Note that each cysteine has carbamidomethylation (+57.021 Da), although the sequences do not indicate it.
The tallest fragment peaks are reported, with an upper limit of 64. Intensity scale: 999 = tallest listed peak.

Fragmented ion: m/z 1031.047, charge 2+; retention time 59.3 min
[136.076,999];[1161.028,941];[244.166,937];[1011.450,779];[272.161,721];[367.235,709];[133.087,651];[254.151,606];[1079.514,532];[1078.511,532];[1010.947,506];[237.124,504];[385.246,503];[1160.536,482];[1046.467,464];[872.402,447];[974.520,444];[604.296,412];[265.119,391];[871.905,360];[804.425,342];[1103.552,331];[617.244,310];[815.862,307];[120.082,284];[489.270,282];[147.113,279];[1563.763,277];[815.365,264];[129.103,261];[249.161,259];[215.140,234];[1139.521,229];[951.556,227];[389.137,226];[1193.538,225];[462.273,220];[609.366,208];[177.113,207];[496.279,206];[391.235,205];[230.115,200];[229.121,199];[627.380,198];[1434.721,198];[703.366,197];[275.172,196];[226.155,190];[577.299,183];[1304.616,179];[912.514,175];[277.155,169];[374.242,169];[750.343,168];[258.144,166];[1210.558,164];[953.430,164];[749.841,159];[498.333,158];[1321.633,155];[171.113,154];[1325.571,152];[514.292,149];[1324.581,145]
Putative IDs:
* GLTLIELW(+31.99)EGLTVDDVQK - probable, 90%
Elemental formula: C92H149N21O32 | Backbone bonds with an ion: 13 of 17 | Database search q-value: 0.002 | Protein's organism: Homo sapiens | Precursor neutral mass: 2060.079 Da | Stretches of unproven order: G1-L2, W8-E9, G10-T12
Interpreted peaks: 129.103 = y1-H2O+, 147.113 = y1+, 171.113 = b2+, 244.166 = a3+, 254.151 = b3-H2O+, 258.144 = y2-NH3+, 272.161 = b3+, 275.172 = y2+, 367.235 = b4-H2O+, 374.242 = y3+, 385.246 = b4+, 489.270 = y4+, 498.333 = b5+, 604.296 = y5+, 609.366 = b6-H2O+, 627.380 = b6+, 703.366 = y6+, 974.520 = y9+, 1304.616 = y11-NH3+, 1321.633 = y11+, 1434.721 = y12+, 1563.763 = y13+

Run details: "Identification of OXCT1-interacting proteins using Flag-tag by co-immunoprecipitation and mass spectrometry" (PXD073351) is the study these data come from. The material is from Homo sapiens. Flag immunoprecipitation from Huh7 cells, Flag peptide elution, SDS-PAGE with Coomassie staining, band excision, TCEP reduction, iodoacetamide alkylation, in-gel trypsin digestion; LC-MS/MS on Q Exactive HF-X. Conditions of this sample: strain: Huh7; material: cells; extract: Flag immunoprecipitate, in-gel trypsin digest. Peptides were produced with trypsin as the protease. Mass spectrometer Q Exactive HF-X, fragmentation HCD.